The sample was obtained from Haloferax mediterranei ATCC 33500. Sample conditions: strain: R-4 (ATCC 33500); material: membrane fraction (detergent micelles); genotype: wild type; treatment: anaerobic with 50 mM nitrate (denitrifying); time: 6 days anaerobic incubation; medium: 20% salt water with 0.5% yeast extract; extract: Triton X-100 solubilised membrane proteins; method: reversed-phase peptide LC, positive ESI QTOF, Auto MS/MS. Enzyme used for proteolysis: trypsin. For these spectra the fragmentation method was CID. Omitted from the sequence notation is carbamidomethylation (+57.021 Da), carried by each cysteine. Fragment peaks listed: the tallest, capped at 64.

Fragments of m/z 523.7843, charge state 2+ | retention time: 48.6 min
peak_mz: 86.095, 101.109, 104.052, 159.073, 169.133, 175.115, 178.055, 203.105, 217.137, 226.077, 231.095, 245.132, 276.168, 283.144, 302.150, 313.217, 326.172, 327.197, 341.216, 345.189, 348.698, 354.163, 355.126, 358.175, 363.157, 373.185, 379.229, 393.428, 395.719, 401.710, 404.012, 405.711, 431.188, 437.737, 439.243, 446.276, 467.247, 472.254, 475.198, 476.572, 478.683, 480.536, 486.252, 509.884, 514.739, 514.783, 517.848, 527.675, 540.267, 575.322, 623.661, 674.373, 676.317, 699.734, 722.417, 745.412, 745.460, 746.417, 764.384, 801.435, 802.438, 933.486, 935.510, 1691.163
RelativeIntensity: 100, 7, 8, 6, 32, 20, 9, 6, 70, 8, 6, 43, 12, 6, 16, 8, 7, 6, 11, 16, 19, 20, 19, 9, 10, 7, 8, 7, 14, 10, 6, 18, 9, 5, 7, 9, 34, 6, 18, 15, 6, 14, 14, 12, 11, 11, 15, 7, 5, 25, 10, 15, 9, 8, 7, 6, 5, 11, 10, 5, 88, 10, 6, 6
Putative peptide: IMGAVEGLTR
ID confidence: confident, 99%
Molecular formula: C44H79N13O14S
Theoretical neutral mass: 1045.5590 Da
Error: -4.7 ppm
Cleavages seen: 7 of 9
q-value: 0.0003
Source protein: Isoleucine--tRNA ligase (ileS, M0J5W5)
Species: Haloferax mediterranei
Measured neutral mass: 1045.554 Da
Ions assigned: {"y2": 276.17, "y4": 446.28, "y5": 575.32, "y6": 674.37, "y7": 745.41, "y8": 802.44, "y9": 933.49, "y9++": 467.25, "b2": 245.13, "b3": 302.15, "b4": 373.19, "b5": 472.25, "a2": 217.14, "prec-H2O++": 514.78, "imm L/I": 86.10, "imm M": 104.05}